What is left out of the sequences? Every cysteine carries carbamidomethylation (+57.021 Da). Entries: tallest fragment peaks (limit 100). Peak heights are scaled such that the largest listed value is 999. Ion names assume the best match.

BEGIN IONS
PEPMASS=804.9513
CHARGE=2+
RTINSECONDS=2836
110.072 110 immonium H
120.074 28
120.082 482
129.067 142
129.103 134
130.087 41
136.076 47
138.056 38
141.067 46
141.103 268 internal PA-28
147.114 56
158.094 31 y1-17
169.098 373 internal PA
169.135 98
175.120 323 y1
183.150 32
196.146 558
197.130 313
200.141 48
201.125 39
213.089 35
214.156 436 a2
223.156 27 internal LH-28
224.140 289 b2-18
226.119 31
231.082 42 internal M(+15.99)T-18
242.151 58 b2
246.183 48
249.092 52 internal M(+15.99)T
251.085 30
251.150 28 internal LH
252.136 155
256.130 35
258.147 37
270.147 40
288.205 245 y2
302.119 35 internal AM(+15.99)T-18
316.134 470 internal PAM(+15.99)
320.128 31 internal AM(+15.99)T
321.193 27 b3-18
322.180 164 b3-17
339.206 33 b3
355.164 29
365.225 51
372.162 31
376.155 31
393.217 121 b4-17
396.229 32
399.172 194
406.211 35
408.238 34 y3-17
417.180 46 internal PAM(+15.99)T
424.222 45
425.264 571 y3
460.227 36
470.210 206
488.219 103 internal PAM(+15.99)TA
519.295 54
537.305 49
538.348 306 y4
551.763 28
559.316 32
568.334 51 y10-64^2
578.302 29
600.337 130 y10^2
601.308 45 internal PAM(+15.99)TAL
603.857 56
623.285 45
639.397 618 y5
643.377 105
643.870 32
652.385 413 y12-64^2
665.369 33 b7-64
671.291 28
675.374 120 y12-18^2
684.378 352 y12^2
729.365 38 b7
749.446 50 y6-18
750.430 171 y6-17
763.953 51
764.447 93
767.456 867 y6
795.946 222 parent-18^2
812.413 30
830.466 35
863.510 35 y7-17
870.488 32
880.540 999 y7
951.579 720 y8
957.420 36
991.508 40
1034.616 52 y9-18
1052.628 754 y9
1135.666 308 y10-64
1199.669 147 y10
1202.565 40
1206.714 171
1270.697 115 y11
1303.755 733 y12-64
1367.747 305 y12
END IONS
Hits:
  QLPAM(+15.99)TALQTLHLR 99%
Elemental formula: C70H121N21O20S | Monoisotopic mass: 1607.8817 Da | Precursor mass error: +3.9 ppm | Intensity explained: 73% | Backbone bonds with an ion: 12 of 13 | Species: Homo sapiens | Precursor neutral mass: 1607.888 Da

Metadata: The sample was obtained from Homo sapiens. Digestion: trypsin. Fragmentation technique: HCD.